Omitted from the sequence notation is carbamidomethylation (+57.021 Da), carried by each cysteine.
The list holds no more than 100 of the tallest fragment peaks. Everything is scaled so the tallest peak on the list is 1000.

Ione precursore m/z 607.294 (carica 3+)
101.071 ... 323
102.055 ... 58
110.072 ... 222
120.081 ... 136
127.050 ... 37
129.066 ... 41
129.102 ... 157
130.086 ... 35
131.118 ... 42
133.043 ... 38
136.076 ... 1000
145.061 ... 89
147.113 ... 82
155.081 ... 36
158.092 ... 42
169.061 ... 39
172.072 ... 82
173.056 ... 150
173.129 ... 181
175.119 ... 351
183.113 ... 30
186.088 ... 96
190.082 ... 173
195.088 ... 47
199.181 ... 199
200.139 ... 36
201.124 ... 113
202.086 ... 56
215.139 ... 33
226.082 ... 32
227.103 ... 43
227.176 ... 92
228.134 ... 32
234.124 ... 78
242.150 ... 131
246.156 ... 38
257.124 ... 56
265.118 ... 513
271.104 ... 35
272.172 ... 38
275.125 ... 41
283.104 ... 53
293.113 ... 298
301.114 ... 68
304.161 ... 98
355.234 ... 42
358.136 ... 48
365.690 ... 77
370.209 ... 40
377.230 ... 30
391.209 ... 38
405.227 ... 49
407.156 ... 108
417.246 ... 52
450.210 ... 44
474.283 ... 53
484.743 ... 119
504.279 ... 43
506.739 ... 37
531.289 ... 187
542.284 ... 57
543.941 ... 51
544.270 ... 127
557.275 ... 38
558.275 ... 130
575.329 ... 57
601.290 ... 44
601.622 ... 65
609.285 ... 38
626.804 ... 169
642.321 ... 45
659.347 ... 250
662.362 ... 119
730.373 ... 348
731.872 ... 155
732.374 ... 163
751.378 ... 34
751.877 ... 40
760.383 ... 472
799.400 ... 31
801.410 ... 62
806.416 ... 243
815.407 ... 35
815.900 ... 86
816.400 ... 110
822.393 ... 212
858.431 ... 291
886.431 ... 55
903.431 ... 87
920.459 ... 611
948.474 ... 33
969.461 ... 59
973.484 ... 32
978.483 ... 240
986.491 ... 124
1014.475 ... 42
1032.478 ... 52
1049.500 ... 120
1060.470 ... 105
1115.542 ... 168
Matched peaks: y1 175.12, y3 474.28, y4 575.33, y5 662.36, y6 822.39, y8 978.48, y9 1115.54, y9 2+ 558.28, y10 2+ 626.80, y12 2+ 731.87, y13 2+ 760.38, b2 173.06, b3 301.11, b4 358.14, b9 2+ 450.21, y1-NH3 158.09, y13-H2O 2+ 751.38, y14-H2O 2+ 815.41, y14-NH3 2+ 815.90, b3-H2O 283.10, a2 145.06, prec-H2O 3+ 601.29, prec-NH3 3+ 601.62, internal GPLH 405.23, internal PLHHG 542.28, imm. Q 101.07, imm. H 110.07, imm. C(cam) 133.04, y12 2+ isotope 732.37, y13-H2O 2+ isotope 751.88, y14-NH3 2+ isotope 816.40
Top candidate: DGQGPLHHGVCSTWIR
Est. probability: 0.99
PTMs: only the fixed ones
Formula: C78H118N26O23S
Monoisotopic mass: 1818.8584 Da
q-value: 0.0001
From protein: Nitric oxide synthase, inducible (Nos2, P29477)
Position in protein: 928-943
Neutral mass: 1818.860 Da
Order taken from the database: D1-G2, P5-L6, W14-I15
Likely also present: YENFQNLER (2+), giving b2 293.11, y2 304.16, b3 407.16, y3 417.25, y4 531.29, y5 659.35, y6 806.42, y7 920.46, y8 1049.50

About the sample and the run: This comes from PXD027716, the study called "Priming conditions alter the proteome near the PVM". Organism(s): Mus musculus. Sample conditions: strain: T. gondii ME49 expressing GFP and luciferase; material: bone marrow-derived dendritic cells; treatment: Toxoplasma gondii infection; time: 2 h post-infection. The protease used was trypsin. Measured on Q Exactive HF (HCD).